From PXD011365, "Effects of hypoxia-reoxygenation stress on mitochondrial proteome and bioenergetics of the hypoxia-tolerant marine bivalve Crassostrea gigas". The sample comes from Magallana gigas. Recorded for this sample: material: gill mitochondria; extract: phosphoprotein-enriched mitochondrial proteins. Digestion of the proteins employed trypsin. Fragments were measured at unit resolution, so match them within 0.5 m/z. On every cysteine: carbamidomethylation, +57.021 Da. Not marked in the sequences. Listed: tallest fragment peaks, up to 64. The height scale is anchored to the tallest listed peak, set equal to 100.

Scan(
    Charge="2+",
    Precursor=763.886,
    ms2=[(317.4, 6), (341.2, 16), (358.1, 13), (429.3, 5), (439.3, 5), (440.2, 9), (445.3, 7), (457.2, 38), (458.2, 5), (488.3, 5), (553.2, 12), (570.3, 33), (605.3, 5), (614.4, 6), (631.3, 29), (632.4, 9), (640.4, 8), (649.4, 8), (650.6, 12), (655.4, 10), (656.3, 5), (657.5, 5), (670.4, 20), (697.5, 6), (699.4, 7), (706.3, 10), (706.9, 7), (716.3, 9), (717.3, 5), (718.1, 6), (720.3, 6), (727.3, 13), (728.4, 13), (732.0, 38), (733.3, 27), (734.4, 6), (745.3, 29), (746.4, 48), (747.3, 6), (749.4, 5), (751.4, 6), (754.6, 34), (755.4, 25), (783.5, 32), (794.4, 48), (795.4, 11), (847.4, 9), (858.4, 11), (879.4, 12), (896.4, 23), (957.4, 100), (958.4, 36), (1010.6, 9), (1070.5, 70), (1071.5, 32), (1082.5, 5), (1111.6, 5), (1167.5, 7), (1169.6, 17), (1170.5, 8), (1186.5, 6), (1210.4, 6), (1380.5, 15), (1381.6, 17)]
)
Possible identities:
1. DNQVIYYWQGLK: 0.99
Modifications: none
Elemental formula: C72H103N17O20
Monoisotopic mass: 1525.7565 Da
Share of listed intensity explained: 64%
Cleavages seen: 10 of 11
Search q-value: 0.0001
Protein match: Villin-1 (CGI_10025594, K1RGK4)
Position in protein: 438-449
Taxon: Magallana gigas
Measured neutral mass: 1525.757 Da
Order not shown by the fragments: G10-L11
Identified fragments: 957.4 -> y7, 1070.5 -> y8, 794.4 -> y6, 457.2 -> b4, 958.4 -> y7 M+1, 754.6 -> parent-18^2, 570.3 -> b5, 1071.5 -> y8 M+1, 631.3 -> y5, 733.3 -> b6, 896.4 -> b7, 1169.6 -> y9, 341.2 -> b3-17, 1380.5 -> b11, 358.1 -> b3, 879.4 -> b7-17, 553.2 -> b5-17, 795.4 -> y6 M+1, 706.3 -> y11^2, 632.4 -> y5 M+1, 440.2 -> b4-17, 716.3 -> b6-17, 1170.5 -> y9 M+1, 649.4 -> y10^2, 445.3 -> y4, 317.4 -> y3, 1210.4 -> b9, 614.4 -> y5-17, 734.4 -> b6 M+1, 429.3 -> a4, 1082.5 -> b8, 439.3 -> b4-18, 458.2 -> b4 M+1, 717.3 -> b6-17 M+1